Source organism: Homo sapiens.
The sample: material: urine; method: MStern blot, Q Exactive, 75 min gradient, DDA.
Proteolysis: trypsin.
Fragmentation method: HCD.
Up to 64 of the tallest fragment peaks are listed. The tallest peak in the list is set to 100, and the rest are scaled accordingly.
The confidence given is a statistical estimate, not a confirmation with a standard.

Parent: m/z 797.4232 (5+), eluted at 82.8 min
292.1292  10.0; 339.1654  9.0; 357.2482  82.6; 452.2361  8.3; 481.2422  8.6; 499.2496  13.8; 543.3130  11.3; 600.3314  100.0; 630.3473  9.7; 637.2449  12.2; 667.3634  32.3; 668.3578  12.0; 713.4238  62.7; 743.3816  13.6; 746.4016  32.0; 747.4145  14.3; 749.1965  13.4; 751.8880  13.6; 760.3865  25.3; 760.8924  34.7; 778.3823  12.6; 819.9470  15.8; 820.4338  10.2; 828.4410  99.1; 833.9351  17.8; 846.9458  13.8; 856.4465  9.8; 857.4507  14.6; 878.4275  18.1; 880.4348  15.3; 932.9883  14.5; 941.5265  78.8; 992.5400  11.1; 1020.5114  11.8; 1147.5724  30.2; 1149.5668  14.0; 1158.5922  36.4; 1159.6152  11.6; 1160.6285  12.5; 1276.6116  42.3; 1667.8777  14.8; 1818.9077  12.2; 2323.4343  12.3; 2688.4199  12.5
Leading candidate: AILDKLHNLNSNWFPEGSKPFIYQEVIDLGGEPIK selected as M+1 - 0.60
Observed mass: 3982.080 Da (M+1 peak)
Marked peaks: 292.1292 internal YQ, 357.2482 y3, 499.2496 internal PEGSK, 543.3130 y5, 600.3314 y6, 667.3634 b12^2, 713.4238 y7, 751.8880 b13-NH3^2, 828.4410 y8, 833.9351 b14^2, 941.5265 y9, 1158.5922 y21^2